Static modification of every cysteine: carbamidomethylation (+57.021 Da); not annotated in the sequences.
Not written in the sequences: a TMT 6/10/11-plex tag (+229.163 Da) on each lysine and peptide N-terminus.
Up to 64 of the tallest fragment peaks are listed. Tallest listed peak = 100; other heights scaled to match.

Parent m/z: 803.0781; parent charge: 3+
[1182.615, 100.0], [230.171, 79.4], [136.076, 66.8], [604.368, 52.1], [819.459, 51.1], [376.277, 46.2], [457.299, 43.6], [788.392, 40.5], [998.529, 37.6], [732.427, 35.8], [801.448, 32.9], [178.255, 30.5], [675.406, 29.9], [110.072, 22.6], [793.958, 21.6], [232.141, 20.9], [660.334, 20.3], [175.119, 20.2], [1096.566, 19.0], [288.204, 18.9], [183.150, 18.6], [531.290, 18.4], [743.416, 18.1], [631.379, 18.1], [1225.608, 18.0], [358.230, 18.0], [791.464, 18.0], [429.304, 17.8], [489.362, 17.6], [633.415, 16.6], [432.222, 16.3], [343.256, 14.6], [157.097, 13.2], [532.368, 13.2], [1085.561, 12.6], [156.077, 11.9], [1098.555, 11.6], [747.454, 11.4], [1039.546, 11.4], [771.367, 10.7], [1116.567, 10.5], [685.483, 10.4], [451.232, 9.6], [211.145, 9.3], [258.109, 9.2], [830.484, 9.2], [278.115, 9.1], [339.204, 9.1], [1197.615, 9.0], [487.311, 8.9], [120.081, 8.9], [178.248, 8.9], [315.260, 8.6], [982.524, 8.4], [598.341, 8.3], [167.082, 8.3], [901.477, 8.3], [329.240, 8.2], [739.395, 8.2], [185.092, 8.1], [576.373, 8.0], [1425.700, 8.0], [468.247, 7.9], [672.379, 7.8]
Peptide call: AGVFAGSYGGEPSPIQEVAEGR, 0.99
Formula: C103[13C]4H164N27[15N]O35; Mass error: +4.4 ppm; Bond coverage: 19 of 21; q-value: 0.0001; Protein: FAD dependent oxidoreductase (Dhaf_3145, B8G1B5); Protein's organism: Desulfitobacterium hafniense; Observed mass: 2406.212 Da
Assignments: 175.12 is y1, 232.14 is y2, 432.22 is y4, 531.29 is y5, 660.33 is y6, 788.39 is y7, 901.48 is y8, 998.53 is y9, 1085.56 is y10, 1182.62 is y11, 1425.70 is y14, 358.23 is b2, 457.30 is b3, 604.37 is b4, 675.41 is b5, 732.43 is b6, 819.46 is b7, 982.52 is b8, 1039.55 is b9, 1096.57 is b10, 1225.61 is b11, 771.37 is y7-NH3, 801.45 is b7-H2O, 429.30 is a3, 576.37 is a4, 791.46 is a7, 1197.62 is a11, 157.10 is int. GV, 167.08 is int. PS-H2O, 183.15 is int. PI-CO, 185.09 is int. PS, 211.15 is int. PI, 258.11 is int. QE, 278.12 is int. YGG, 339.20 is int. PIQ, 468.25 is int. PIQE, 120.08 is immonium F, 136.08 is immonium Y, 230.17 is whole tag

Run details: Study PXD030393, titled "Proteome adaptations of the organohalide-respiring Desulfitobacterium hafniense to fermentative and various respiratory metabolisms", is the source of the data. Origin (species): Desulfitobacterium hafniense DCB-2. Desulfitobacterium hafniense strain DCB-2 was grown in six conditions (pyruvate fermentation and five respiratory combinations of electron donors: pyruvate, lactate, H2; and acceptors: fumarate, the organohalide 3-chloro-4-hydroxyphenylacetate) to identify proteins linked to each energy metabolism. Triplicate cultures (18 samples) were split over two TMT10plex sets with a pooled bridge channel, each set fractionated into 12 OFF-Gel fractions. Sample conditions: strain: DCB-2; material: cells; extract: OFF-Gel peptide fraction; fraction: 01. Cleavage enzyme: trypsin. Run on Orbitrap Fusion Lumos, fragmented with HCD.